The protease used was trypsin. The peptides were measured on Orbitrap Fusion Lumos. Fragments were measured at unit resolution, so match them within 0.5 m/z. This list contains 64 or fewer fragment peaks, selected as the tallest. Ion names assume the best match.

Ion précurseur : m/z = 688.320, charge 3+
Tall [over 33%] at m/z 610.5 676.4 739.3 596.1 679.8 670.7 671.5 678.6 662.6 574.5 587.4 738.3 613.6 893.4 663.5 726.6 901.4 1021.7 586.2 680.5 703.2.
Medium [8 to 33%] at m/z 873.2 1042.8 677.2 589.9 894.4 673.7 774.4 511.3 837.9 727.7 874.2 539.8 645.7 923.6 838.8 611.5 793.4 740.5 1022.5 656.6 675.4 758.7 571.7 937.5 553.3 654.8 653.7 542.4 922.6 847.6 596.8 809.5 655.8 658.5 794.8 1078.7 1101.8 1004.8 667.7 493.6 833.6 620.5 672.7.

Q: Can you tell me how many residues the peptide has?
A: The peptide has 18 residues.

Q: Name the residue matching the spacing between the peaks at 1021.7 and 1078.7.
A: They sit 57.0 apart, and that matches glycine (G) (residue mass 57.0).

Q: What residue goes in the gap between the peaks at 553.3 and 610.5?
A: The distance between the peaks is 57.2, which fits the residue mass of glycine (G), 57.0.

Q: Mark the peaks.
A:
553.3 → y(5)
610.5 → y(6)
739.3 → y(7)
493.6 → y(9)^2
1042.8 → y(10)
571.7 → y(11)^2
809.5 → b(6)
922.6 → b(7)
1021.7 → b(8)
1078.7 → b(9)
613.6 → b(10)^2
873.2 → b(15)^2
611.5 → y(6) M+1
740.5 → y(7) M+1

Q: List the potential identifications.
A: EQM(+15.99)EQFLVGFVEGYAGDK
Estimated probability: 0.99
Also possible: nothing close